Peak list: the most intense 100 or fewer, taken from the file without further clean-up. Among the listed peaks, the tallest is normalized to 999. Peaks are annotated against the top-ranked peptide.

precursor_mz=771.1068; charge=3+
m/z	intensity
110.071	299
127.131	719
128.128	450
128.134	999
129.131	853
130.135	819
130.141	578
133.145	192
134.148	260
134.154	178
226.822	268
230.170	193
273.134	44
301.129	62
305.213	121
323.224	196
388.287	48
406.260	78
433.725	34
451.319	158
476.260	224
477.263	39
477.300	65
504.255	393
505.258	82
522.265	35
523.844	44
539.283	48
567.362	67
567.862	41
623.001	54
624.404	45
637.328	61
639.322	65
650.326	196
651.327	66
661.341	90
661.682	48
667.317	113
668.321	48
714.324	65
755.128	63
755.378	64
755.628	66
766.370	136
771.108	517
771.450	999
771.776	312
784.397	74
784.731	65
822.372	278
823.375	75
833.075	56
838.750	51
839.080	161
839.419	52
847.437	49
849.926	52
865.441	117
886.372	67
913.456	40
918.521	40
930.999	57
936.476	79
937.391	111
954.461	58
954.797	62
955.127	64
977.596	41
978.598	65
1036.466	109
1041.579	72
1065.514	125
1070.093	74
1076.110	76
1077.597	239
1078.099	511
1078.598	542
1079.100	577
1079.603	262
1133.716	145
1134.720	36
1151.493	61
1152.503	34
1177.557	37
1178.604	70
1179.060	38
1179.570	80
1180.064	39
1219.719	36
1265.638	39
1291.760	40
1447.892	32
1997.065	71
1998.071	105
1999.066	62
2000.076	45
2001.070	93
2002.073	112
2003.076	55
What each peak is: 127.131 reporter | 128.128 reporter | 128.134 reporter | 129.131 reporter | 130.135 reporter | 130.141 reporter | 133.145 reporter | 134.148 reporter | 134.154 reporter | 305.213 whole tag | 451.319 y1 | 539.283 b2 | 567.362 y4++ | 567.862 y4++ isotope | 766.370 b4 | 771.108 precursor+++ | 847.437 b5-H2O | 865.441 b5 | 930.999 b11++ | 936.476 b6 | 1065.514 b7 | 1133.716 y4 | 1134.720 y4 isotope | 1178.604 b8
Likeliest peptide: [TMTpro]-M[Oxidation]SNP[Oxidation]VAELK[TMTpro]YSK[TMTpro] [0.15]; [TMTpro]-M[Oxidation]SNVP[Oxidation]AELK[TMTpro]YSK[TMTpro] [0.10]; something unlisted [0.75]

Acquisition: Proteins were cut into peptides with trypsin. The instrument was Orbitrap Fusion Lumos.